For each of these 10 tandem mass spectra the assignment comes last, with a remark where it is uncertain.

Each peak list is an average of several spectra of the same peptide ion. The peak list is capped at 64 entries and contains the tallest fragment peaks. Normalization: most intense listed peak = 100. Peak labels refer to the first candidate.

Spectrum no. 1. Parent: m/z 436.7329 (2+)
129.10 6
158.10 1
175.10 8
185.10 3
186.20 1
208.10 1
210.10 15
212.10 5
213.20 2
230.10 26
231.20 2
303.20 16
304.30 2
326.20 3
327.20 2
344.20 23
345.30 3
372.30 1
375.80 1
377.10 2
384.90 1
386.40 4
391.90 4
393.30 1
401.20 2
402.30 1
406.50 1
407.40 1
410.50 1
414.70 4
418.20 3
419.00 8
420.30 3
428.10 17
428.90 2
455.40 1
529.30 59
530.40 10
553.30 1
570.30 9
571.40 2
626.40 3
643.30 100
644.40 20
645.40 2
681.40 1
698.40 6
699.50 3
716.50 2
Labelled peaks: 175.10 is y1 +R, 303.20 is y2 +Q, 529.30 is y4 +PE, 643.30 is y5 +N, 386.40 is y6++ +K, 230.10 is b2 +TK, 344.20 is b3 +N, 570.30 is b5 +PE, 698.40 is b6 +Q, 212.10 is b2-H2O, 326.20 is b3-H2O, 530.40 is y4 iso1, 571.40 is b5 iso1, 644.40 is y5 iso1, 699.50 is b6 iso1
Match: TKNPEQR
Confidence in the match: 0.99

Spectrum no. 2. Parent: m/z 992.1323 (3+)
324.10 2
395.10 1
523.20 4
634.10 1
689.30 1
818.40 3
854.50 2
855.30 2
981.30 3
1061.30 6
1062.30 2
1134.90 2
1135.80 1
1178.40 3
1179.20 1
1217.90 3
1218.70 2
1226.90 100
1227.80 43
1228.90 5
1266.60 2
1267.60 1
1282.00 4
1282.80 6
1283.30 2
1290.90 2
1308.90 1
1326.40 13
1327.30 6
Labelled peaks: 1266.60 is y12, 981.30 is y18++, 1061.30 is y19++ +C(+57.02), 1134.90 is y20++ +F, 1226.90 is y22++ +PS, 818.40 is y22+++, 1326.40 is y24++ +AQ, 324.10 is b2 +YC(+57.02), 395.10 is b3 +A, 523.20 is b4 +Q, 1267.60 is y12 iso1
Match: YC(+57.02)AQPSFC(+57.02)PNELLQPLHDLAAEASSR
Confidence in the match: 0.90

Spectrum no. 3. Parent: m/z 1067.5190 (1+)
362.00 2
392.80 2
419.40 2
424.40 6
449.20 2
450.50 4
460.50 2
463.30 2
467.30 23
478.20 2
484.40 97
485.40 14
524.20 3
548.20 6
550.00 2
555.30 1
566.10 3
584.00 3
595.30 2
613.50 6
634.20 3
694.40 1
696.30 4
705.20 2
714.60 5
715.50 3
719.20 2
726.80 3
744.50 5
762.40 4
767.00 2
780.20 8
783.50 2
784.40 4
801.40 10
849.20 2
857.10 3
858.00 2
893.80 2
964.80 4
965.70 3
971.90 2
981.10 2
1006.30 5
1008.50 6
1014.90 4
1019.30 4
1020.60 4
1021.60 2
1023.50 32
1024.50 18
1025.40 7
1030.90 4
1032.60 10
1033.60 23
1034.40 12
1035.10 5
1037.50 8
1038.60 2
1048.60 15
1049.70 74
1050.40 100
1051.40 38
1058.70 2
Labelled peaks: 484.40 is y4, 801.40 is y7 +STE, 780.20 is b7, 467.30 is y4-NH3, 1049.70 is parent-H2O, 485.40 is y4 iso1
Match: CYSTEPVLR
Confidence in the match: 0.99

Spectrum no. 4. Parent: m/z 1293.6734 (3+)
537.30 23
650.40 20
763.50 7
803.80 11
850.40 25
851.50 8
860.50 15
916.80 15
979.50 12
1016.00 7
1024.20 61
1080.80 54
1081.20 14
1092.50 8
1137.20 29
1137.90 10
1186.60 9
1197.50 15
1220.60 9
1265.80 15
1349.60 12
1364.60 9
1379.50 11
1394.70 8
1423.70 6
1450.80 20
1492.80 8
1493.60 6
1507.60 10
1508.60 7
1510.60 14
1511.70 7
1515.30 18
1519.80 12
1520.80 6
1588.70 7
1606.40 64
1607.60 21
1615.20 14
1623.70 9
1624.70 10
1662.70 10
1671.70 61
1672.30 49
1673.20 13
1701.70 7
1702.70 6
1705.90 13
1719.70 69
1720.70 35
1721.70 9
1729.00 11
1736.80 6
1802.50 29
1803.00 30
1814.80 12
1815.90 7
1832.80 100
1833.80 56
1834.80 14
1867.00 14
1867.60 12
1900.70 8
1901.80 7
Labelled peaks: 537.30 is y4, 650.40 is y5 +I, 763.50 is y6 +I, 850.40 is y7 +S, 979.50 is y8 +E, 1092.50 is y9 +L, 1220.60 is y10 +Q, 1349.60 is y11 +E, 1519.80 is y13 +GL, 1024.20 is y18++, 1080.80 is y19++ +L, 1186.60 is y21++ +VL, 1507.60 is b14, 1719.70 is b16 +VL, 860.50 is b16++, 1832.80 is b17 +L, 916.80 is b17++, 1265.80 is b24++, 1450.80 is b27++ +EQL, 1515.30 is b28++ +E, 1615.20 is b30++ +SI, 1671.70 is b31++ +I, 1729.00 is b32++ +N, 1802.50 is b33++ +F, 1867.00 is b34++ +E, 1701.70 is b16-H2O, 1814.80 is b17-H2O, 1662.70 is b31-H2O++, 803.80 is y14++ or b15++, 1137.20 is y20++ or b21++, 1606.40 is b30-H2O++ or y14, 1705.90 is y31++ or y15, 851.50 is y7 iso1, 1508.60 is b14 iso1, 1520.80 is y13 iso1, 1702.70 is b16-H2O iso1, 1720.70 is b16 iso1, 1815.90 is b17-H2O iso1, 1833.80 is b17 iso1
Match: ILELPFASGTM(+15.99)SMLVLLPDEVSGLEQLESIINFEK
Confidence in the match: 0.65
Competing matches: ILELPFASGTMSM(+15.99)LVLLPDEVSGLEQLESIINFEK, probability 0.30

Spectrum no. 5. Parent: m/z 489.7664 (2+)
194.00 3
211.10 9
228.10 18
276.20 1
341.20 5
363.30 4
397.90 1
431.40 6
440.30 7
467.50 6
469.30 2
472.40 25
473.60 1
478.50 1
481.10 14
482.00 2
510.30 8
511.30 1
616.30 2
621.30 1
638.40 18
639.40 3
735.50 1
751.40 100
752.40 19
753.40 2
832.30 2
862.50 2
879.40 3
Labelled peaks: 276.20 is y2 +EK, 363.30 is y3 +S, 510.30 is y4 +F, 638.40 is y5 +Q, 751.40 is y6 +L, 879.40 is y7 +Q, 440.30 is y7++, 228.10 is b2 +VQ, 341.20 is b3 +L, 469.30 is b4 +Q, 616.30 is b5 +F, 862.50 is y7-NH3, 431.40 is y7-H2O++, 211.10 is b2-NH3, 481.10 is parent-H2O++, 511.30 is y4 iso1, 639.40 is y5 iso1, 752.40 is y6 iso1
Match: VQLQFSEK
Confidence in the match: 0.99

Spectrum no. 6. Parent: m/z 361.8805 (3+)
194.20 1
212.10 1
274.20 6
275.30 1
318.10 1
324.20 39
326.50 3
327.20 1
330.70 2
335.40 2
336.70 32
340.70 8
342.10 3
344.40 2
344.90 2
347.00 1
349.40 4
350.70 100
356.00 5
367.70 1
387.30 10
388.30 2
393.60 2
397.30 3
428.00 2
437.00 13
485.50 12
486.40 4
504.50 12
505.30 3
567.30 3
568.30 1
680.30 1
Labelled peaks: 274.20 is y2 +VR, 387.30 is y3 +I, 393.60 is y6++ +REL, 437.00 is y7++ +S, 485.50 is y8++ +P, 324.20 is y8+++, 349.40 is b6++, 567.30 is b5-NH3, 356.00 is parent-H2O+++, 388.30 is y3 iso1, 568.30 is b5-NH3 iso1
Match: NPSRELIVR
Confidence in the match: 0.99

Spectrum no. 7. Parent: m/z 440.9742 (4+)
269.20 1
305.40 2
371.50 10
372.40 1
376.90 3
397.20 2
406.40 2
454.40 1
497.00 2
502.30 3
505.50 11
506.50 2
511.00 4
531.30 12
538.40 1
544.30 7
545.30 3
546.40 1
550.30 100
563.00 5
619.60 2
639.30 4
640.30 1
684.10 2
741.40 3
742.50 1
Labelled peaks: 741.40 is y7, 371.50 is y7++, 505.50 is y9++ +MH, 563.00 is y10++ +D, 619.60 is y11++ +I, 531.30 is y14+++ +SHE, 376.90 is b7++, 511.00 is b9++ +MH, 550.30 is y15+++ or b10-H2O++, 742.50 is y7 iso1
Match: IGSHEIDMHPVNGQVK
Confidence in the match: 0.99

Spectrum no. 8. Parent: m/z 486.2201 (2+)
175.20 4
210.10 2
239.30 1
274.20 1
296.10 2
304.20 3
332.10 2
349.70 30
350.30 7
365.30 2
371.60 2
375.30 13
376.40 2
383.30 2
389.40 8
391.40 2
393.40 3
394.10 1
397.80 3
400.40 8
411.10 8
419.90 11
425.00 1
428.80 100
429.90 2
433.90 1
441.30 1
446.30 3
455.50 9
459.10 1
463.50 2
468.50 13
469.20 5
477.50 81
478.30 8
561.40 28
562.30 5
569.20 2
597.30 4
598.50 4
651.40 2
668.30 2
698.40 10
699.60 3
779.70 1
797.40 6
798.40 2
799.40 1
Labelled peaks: 175.20 is y1 +R, 304.20 is y2 +E, 375.30 is y3 +A, 561.40 is y4 +W, 698.40 is y5 +H, 349.70 is y5++, 400.40 is y6++ +T, 428.80 is y7++ +G, 411.10 is b4, 597.30 is b5 +W, 668.30 is b6 +A, 797.40 is b7 +E, 419.90 is y7-H2O++, 477.50 is parent-H2O++, 376.40 is y3 iso1, 562.30 is y4 iso1, 699.60 is y5 iso1, 798.40 is b7 iso1
Match: DGTHWAER
Confidence in the match: 0.99

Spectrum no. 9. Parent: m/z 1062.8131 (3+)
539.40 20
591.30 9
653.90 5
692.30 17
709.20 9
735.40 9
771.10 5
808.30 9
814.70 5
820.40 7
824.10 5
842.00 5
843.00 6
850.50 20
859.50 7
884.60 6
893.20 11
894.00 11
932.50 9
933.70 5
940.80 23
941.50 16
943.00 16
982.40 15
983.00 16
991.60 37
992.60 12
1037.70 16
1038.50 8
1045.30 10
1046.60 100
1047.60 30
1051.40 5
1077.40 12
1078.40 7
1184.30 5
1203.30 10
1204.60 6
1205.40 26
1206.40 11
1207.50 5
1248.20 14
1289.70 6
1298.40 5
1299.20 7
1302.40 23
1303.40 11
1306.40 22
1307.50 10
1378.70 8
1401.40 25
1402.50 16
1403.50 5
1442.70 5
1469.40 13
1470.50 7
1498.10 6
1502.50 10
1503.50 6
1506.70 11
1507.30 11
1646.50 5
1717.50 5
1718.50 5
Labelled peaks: 591.30 is y4, 692.30 is y5 +T, 820.40 is y6 +Q, 1077.40 is y8 +PC(+57.02), 539.40 is y8++, 1205.40 is y9 +Q, 1306.40 is y10 +T, 653.90 is y10++, 1469.40 is y11 +Y, 735.40 is y11++, 843.00 is y14++ +GSA, 893.20 is y15++ +T, 943.00 is y16++ +V, 1299.20 is y22++, 1203.30 is b10, 1302.40 is b11 +V, 1401.40 is b12 +V, 1502.50 is b13 +T, 1646.50 is b15 +GS, 824.10 is b15++, 1717.50 is b16 +A, 859.50 is b16++, 940.80 is b17++ +Y, 991.60 is b18++ +T, 1248.20 is b22++, 1298.40 is b23++ +T, 1378.70 is b24++ +C(+57.02), 1442.70 is b25++ +Q, 1506.70 is b26++ +Q, 850.50 is b16-H2O++, 982.40 is b18-H2O++, 1046.60 is b19-H2O++, 1078.40 is y8 iso1, 1206.40 is y9 iso1, 1303.40 is b11 iso1, 1307.50 is y10 iso1, 1402.50 is b12 iso1, 1470.50 is y11 iso1, 1503.50 is b13 iso1, 1718.50 is b16 iso1
Match: DLNSC(+57.02)EEKVQVVTGSAYTQPC(+57.02)QTC(+57.02)QQR
Confidence in the match: 0.99

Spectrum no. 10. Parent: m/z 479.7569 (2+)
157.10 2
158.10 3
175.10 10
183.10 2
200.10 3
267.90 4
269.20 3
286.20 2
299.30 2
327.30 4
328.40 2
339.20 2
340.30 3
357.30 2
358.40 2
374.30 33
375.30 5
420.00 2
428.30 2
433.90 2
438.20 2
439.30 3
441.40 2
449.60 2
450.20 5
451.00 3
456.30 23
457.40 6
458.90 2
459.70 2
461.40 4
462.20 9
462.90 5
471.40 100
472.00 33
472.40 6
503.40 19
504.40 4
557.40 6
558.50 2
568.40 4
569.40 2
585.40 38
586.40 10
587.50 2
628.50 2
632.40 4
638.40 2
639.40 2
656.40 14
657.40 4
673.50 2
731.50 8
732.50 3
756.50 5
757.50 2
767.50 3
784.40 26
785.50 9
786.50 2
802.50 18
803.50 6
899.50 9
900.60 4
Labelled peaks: 175.10 is y1 +R, 374.30 is y3 +AQ, 503.40 is y4 +E, 632.40 is y5 +E, 731.50 is y6 +V, 802.50 is y7 +A, 327.30 is b3 +RAV, 456.30 is b4 +E, 585.40 is b5 +E, 656.40 is b6 +A, 784.40 is b7 +Q, 157.10 is y1-H2O, 158.10 is y1-NH3, 286.20 is y2-NH3, 439.30 is b4-NH3, 568.40 is b5-NH3, 639.40 is b6-NH3, 767.50 is b7-NH3, 428.30 is a4, 557.40 is a5, 756.50 is a7, 375.30 is y3 iso1, 457.40 is b4 iso1, 504.40 is y4 iso1, 569.40 is b5-NH3 iso1, 586.40 is b5 iso1, 657.40 is b6 iso1, 732.50 is y6 iso1, 803.50 is y7 iso1
Match: RAVEEAQR
Confidence in the match: 0.99

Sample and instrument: The analysed material came from Gallus gallus. Fragmentation was done with CID. MS2 resolution: low (0.5 m/z tolerance).